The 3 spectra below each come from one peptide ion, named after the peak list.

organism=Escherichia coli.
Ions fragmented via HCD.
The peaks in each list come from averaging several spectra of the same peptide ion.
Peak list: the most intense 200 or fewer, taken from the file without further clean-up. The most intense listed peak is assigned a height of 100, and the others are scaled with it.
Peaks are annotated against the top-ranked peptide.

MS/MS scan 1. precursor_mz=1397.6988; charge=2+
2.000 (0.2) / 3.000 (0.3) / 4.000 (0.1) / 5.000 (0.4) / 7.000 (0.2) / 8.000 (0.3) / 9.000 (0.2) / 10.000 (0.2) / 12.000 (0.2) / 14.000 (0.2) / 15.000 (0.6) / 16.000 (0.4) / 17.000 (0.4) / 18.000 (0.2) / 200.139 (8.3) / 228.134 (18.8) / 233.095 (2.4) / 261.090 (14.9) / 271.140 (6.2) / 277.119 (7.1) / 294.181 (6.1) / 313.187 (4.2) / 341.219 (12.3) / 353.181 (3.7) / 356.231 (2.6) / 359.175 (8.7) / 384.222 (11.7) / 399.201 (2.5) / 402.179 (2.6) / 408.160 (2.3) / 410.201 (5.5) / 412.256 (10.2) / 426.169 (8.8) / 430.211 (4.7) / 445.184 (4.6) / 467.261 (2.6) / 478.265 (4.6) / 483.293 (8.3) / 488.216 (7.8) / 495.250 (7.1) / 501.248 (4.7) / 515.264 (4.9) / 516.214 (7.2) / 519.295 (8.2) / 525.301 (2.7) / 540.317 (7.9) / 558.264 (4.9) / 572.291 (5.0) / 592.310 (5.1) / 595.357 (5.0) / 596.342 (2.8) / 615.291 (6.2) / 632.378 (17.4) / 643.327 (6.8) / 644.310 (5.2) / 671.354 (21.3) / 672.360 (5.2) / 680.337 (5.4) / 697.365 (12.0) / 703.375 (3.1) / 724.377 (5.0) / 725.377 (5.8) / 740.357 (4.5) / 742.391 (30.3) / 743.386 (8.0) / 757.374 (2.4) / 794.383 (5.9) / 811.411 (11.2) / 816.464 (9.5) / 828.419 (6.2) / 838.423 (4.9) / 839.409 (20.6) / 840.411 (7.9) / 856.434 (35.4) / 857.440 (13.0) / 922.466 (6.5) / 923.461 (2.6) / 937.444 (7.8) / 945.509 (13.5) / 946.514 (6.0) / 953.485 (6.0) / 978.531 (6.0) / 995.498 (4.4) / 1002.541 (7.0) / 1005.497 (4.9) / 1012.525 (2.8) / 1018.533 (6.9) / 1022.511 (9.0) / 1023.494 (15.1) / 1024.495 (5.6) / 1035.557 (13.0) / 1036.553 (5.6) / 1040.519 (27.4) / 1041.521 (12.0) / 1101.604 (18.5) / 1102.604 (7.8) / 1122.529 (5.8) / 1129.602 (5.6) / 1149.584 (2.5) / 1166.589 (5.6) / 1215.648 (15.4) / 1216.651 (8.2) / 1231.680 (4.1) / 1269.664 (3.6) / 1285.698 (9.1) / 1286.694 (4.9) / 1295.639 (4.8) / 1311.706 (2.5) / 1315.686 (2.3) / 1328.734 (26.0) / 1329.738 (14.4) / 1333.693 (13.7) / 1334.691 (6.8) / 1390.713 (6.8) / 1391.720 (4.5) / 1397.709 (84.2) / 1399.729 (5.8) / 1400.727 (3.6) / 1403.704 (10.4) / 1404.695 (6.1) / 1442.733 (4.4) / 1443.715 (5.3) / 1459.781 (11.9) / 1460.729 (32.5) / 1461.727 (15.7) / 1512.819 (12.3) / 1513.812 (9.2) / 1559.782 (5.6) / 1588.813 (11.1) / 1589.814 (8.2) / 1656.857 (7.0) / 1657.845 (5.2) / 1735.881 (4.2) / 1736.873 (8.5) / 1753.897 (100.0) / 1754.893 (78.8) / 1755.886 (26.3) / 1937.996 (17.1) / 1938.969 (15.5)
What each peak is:
426.169: y3 +MEF
1938.969: y19
341.219: b3 +LQV
412.256: b4 +A
483.293: b5 +A
540.317: b6 +G
671.354: b7 +M
742.391: b8 +A
856.434: b9 +N
953.485: b10 +P
1040.519: b11 +S
1333.693: b14 +PPV
1390.713: b15 +G
277.119: y2-H2O
408.160: y3-H2O
1736.873: y17-H2O
724.377: b8-H2O
838.423: b9-H2O
839.409: b9-NH3
1022.511: b11-H2O
1023.494: b11-NH3
1315.686: b14-H2O
1012.525: a11
1397.709: p++
294.181: internal-PPV
467.261: internal-PALGQ
478.265: internal-PSPPV
519.295: internal-PPVGPA
672.360: b7 iso1
743.386: b8 iso1
840.411: b9-NH3 iso1
857.440: b9 iso1
1024.495: b11-NH3 iso1
1041.521: b11 iso1
1334.691: b14 iso1
1391.720: b15 iso1
Ranked matches:
  LQVAAGMANPSPPVGPALGQQGVN(+0.98)IMEF, 90%
Elemental formula: C123H196N32O38S2; Calculated monoisotopic mass: 2793.3830 Da; Source protein: Large ribosomal subunit protein uL11 (rplK, P0A7J7); Residues: 11-38

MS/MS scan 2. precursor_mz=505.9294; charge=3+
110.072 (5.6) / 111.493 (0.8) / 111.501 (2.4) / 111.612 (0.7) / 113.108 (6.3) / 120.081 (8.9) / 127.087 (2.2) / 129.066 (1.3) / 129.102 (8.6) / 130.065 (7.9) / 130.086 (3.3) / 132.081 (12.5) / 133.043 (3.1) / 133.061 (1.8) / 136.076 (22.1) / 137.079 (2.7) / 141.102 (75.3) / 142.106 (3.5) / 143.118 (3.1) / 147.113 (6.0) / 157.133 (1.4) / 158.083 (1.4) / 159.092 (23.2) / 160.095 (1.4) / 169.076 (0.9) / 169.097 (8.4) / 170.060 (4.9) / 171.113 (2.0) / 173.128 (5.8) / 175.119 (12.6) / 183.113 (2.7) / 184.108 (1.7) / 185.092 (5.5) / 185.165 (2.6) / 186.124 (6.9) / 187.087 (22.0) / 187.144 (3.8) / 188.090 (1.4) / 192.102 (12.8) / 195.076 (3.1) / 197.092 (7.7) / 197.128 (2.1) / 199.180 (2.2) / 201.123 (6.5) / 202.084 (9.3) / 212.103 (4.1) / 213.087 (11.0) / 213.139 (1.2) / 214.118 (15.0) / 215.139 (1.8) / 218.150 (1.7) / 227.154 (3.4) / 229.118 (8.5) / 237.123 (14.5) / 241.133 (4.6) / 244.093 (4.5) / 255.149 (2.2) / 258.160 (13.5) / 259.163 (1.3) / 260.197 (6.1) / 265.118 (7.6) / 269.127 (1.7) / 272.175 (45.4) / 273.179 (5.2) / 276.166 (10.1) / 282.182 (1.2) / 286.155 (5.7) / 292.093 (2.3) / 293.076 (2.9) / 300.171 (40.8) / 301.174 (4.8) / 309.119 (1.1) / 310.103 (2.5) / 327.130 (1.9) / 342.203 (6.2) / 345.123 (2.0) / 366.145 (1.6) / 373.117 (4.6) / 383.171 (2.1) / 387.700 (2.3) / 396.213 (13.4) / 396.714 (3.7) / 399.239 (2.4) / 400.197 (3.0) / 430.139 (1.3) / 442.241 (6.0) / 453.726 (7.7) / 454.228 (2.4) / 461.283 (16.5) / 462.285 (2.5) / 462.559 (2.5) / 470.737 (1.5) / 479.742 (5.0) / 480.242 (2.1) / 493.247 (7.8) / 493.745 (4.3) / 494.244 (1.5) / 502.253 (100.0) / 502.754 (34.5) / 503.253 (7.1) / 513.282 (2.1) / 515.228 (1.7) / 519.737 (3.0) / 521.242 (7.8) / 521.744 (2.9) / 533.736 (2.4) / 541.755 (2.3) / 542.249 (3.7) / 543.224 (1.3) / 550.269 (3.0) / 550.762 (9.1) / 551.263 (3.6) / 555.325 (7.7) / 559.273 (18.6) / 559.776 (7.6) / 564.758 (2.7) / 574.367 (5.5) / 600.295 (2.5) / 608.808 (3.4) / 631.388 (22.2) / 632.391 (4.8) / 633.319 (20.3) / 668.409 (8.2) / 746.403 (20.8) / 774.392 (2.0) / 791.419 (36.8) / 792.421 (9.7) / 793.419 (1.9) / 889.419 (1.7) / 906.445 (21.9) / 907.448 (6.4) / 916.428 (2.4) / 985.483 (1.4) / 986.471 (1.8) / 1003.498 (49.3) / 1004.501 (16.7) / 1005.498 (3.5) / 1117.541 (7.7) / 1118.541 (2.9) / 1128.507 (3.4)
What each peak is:
461.283: y4
574.367: y5 +L
631.388: y6 +G
791.419: y7 +C(+57.02)
396.213: y7++
906.445: y8 +D
453.726: y8++
1003.498: y9 +P
502.253: y9++
1117.541: y10 +N
559.273: y10++
608.808: y11++ +V
300.171: b2 +LW
399.239: b3 +V
513.282: b4 +N
774.392: y7-NH3
387.700: y7-NH3++
889.419: y8-NH3
985.483: y9-H2O
986.471: y9-NH3
493.247: y9-H2O++
550.269: y10-H2O++
550.762: y10-NH3++
600.295: y11-NH3++
272.175: a2
143.118: internal-GL-CO
171.113: internal-GL
184.108: internal-NP-CO
185.092: internal-PD-CO
186.124: internal-VN-CO
212.103: internal-NP
213.087: internal-PD
214.118: internal-VN
258.160: internal-TR
286.155: internal-WV
327.130: internal-NPD
373.117: internal-PDC(+57.02)
400.197: internal-WVN
430.139: internal-PDC(+57.02)G
543.224: internal-PDC(+57.02)GL
133.043: imm C(cam)
159.092: imm W
160.095: imm W iso1
259.163: internal-TR iso1
273.179: a2 iso1
301.174: b2 iso1
396.714: y7++ iso1
454.228: y8++ iso1
462.285: y4 iso1
493.745: y9-H2O++ iso1
494.244: y9-H2O++ iso2
502.754: y9++ iso1
503.253: y9++ iso2
551.263: y10-NH3++ iso1
559.776: y10++ iso1
632.391: y6 iso1
792.421: y7 iso1
793.419: y7 iso2
907.448: y8 iso1
1004.501: y9 iso1
1005.498: y9 iso2
1118.541: y10 iso1
Ranked matches:
  LWVNPDC(+57.02)GLKTRG, 99%
Elemental formula: C66H106N20O19S; Calculated monoisotopic mass: 1514.7664 Da; Source protein: 5-methyltetrahydropteroyltriglutamate--homocysteine methyltransferase (metE, P25665); Residues: 720-732

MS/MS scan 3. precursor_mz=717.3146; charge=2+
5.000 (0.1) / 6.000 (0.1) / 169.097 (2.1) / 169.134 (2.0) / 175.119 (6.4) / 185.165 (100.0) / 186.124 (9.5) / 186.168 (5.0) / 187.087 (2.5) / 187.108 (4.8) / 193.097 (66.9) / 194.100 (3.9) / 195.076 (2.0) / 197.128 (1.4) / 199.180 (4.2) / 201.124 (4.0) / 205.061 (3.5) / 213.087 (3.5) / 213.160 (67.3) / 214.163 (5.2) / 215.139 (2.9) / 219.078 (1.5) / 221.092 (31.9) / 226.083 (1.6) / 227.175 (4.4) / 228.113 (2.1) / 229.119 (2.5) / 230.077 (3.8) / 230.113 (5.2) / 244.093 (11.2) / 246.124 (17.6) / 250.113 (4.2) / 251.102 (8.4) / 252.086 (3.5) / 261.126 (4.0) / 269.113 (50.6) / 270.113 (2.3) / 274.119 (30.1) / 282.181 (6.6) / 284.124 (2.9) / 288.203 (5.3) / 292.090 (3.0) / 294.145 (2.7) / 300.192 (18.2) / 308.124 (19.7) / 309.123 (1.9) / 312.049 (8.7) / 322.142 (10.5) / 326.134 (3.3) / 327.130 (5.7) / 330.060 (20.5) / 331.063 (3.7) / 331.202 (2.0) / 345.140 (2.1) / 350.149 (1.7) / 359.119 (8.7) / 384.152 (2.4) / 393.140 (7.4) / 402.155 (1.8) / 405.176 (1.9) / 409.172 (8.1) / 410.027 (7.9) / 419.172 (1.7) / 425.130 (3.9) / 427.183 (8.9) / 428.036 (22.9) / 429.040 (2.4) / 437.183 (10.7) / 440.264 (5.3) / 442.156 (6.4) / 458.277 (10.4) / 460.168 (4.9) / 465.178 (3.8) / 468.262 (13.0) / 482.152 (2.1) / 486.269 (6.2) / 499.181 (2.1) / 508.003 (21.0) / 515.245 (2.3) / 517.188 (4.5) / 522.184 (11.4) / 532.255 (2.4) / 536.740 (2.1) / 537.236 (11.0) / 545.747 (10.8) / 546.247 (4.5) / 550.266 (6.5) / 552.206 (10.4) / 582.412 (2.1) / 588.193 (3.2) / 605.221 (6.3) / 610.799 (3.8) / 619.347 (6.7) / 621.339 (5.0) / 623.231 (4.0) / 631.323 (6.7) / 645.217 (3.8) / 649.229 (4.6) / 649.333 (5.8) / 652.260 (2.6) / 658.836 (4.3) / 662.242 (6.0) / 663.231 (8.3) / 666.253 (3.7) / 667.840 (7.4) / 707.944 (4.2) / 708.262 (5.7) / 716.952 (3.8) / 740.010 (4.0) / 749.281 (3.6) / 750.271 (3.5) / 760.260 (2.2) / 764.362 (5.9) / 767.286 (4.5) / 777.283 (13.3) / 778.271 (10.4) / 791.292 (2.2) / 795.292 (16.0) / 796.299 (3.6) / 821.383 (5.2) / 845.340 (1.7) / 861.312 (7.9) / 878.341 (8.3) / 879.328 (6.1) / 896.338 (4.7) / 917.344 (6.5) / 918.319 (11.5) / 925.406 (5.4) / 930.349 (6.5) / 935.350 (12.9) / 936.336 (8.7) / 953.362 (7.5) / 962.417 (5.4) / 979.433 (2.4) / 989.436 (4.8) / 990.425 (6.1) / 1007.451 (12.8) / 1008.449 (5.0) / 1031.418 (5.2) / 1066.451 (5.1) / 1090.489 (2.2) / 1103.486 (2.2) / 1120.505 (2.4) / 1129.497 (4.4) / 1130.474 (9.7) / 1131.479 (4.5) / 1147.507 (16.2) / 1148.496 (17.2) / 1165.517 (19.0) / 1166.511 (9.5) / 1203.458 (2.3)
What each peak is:
269.113: y2 +YS
326.134: y3 +G
427.183: y4 +T
213.160: b2 +LV
300.192: b3 +S
486.269: b4 +W
649.333: b5 +Y
764.362: b6 +D
1007.451: b8 +NE
1165.517: b10 +TG
251.102: y2-H2O
308.124: y3-H2O
409.172: y4-H2O
652.260: y6-H2O
767.286: y7-H2O
930.349: y8-H2O
1203.458: y10-H2O
282.181: b3-H2O
468.262: b4-H2O
631.323: b5-H2O
989.436: b8-H2O
990.425: b8-NH3
1090.489: b9-H2O
1147.507: b10-H2O
1148.496: b10-NH3
185.165: a2
458.277: a4
621.339: a5
322.142: internal-TGY
327.130: internal-NET-H2O
345.140: internal-NET
359.119: internal-DNE
393.140: internal-YDN
402.155: internal-NETG
419.172: internal-SWY-H2O
437.183: internal-SWY
460.168: internal-DNET
465.178: internal-WYD
522.184: internal-YDNE
552.206: internal-SWYD
186.168: a2 iso1
214.163: b2 iso1
270.113: y2 iso1
309.123: y3-H2O iso1
1008.449: b8 iso1
1166.511: b10 iso1
Ranked matches:
  LVSWYDNETGYS, 99%
Elemental formula: C65H88N14O23; Calculated monoisotopic mass: 1432.6147 Da; Source protein: Glyceraldehyde-3-phosphate dehydrogenase A (gapA, P0A9B2); Residues: 308-319